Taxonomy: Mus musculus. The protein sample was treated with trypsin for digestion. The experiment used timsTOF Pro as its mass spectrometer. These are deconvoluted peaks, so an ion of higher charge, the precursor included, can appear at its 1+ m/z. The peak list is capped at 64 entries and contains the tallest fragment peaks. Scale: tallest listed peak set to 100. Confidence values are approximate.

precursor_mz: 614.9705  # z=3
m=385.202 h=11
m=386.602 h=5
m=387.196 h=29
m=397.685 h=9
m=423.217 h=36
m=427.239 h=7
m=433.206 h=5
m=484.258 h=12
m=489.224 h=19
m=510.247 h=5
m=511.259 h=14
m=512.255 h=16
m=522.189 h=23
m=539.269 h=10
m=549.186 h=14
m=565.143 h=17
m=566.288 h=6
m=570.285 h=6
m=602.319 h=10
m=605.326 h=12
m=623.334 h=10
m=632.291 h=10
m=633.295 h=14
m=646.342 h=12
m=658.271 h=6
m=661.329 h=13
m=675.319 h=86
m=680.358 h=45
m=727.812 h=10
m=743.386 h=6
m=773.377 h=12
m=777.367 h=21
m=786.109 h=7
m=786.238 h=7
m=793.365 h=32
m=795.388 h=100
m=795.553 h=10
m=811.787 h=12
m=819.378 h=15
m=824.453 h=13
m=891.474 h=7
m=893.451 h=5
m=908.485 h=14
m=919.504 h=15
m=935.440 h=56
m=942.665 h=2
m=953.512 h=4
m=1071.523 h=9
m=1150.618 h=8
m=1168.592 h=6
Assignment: GAFHVYPYLDGTVFEK
Reliability: 99%
Formula: C89H123N19O24; Theoretical neutral mass: 1841.8988 Da; Mass error: -5.0 ppm; Bonds covered: 9 of 15; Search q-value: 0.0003; Precursor neutral mass: 1841.890 Da; Order not fixed by the main ion series: A2-V5, T12-V13, F14-K16
Labelled peaks: 423.217: y3, 623.334: y5, 680.358: y6, 795.388: y7, 908.485: y8, 1071.523: y9, 1168.592: y10, 893.451: y15^2, 512.255: b5, 675.319: b6, 935.440: b8, 605.326: y5-H2O, 777.367: y7-H2O